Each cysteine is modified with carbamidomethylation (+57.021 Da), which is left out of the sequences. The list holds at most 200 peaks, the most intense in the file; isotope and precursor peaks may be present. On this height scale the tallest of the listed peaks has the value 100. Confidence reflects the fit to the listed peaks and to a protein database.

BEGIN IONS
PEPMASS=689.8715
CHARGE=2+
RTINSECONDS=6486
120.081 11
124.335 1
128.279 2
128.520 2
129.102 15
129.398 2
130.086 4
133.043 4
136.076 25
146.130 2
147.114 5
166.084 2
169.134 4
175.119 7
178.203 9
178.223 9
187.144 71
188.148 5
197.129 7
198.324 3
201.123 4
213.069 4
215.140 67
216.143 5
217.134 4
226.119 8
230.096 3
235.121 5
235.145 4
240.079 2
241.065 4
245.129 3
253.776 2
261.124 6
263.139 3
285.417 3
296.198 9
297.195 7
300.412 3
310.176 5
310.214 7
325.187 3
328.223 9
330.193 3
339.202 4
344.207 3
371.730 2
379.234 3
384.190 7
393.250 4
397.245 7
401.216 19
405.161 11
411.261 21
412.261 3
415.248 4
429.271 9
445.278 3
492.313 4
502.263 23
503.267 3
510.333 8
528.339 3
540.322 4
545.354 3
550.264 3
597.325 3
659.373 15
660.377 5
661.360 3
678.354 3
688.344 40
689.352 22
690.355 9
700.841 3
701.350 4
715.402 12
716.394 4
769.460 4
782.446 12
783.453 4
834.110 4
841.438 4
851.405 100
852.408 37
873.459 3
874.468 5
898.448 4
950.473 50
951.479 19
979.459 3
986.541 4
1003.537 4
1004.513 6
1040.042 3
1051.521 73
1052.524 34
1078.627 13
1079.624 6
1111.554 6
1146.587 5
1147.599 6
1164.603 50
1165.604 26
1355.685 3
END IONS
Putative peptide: TLLTVYWTPER, confident, 99%
Monoisotopic mass: 1377.7293 Da
Error: -0.6 ppm
Cleavages seen: 7 of 10
Neutral mass: 1377.728 Da
Order not fixed by the main ion series: T1-L2, Y6-W7, P9-E10
Labelled peaks:
ion	m/z
imm Y	136.076
y1	175.119
a2	187.144
a2+i	188.148
b2-18	197.129
int. TV	201.123
b2	215.140
b2+i	216.143
int. VY-28	235.145
int. VY	263.139
b3-18	310.214
b3	328.223
y3-17	384.190
y3	401.216
b4-18	411.261
b4-18+i	412.261
b4	429.271
y4	502.263
y4+i	503.267
b5-18	510.333
b5	528.339
int. TVYW	550.264
y6	851.405
y6+i	852.408
y7	950.473
y7+i	951.479
y8	1051.521
y8+i	1052.524
y9-18	1146.587
y9-18+i	1147.599
y9	1164.603
y9+i	1165.604

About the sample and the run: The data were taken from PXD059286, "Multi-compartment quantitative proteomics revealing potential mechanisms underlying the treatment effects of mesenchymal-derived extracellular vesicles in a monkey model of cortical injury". Derived from Macaca mulatta. The protease used was trypsin. Spectra were recorded on Orbitrap Fusion Lumos using HCD fragmentation.